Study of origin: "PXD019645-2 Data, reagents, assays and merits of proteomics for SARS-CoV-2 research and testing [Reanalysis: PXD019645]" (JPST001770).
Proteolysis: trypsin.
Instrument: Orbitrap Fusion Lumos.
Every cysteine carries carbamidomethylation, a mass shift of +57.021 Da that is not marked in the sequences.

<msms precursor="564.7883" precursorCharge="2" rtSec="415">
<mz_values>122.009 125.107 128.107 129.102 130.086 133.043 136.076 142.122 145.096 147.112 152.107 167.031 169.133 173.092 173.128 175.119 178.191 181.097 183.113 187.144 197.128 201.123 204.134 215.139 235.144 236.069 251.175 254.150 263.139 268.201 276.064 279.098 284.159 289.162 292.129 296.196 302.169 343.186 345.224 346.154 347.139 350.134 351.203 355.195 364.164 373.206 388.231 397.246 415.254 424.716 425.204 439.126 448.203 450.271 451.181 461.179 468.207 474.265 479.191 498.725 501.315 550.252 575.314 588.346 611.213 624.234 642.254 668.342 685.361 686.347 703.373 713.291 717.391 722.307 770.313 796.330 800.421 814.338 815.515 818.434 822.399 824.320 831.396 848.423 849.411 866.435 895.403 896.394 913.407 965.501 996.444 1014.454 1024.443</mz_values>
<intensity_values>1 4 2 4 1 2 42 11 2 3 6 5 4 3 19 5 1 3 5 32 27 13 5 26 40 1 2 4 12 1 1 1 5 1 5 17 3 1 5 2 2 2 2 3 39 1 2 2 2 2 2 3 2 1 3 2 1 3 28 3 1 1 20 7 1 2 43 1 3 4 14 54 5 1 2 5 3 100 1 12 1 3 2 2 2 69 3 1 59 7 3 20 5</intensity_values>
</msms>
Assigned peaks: 175.119 is y1 +R; 345.224 is y3 +GI; 474.265 is y4 +E; 575.314 is y5 +T; 703.373 is y6 +Q; 866.435 is y7 +Y; 965.501 is y8 +V; 263.139 is b2 +YV; 685.361 is y6-H2O; 686.347 is y6-NH3; 343.186 is y6-H2O++; 848.423 is y7-H2O; 849.411 is y7-NH3; 424.716 is y7-H2O++; 425.204 is y7-NH3++; 235.144 is a2; 136.076 is Y immonium
Assignment: YVYQTEGIR (0.99)
Modified residues: none
Molecular formula: C51H77N13O16
Theoretical neutral mass: 1127.5611 Da
Mass error: +0.8 ppm
Matched intensity: 26%
Cleavages seen: 7 of 8
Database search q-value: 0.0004
Measured neutral mass: 1127.562 Da
Order not fixed by the main ion series: G7-I8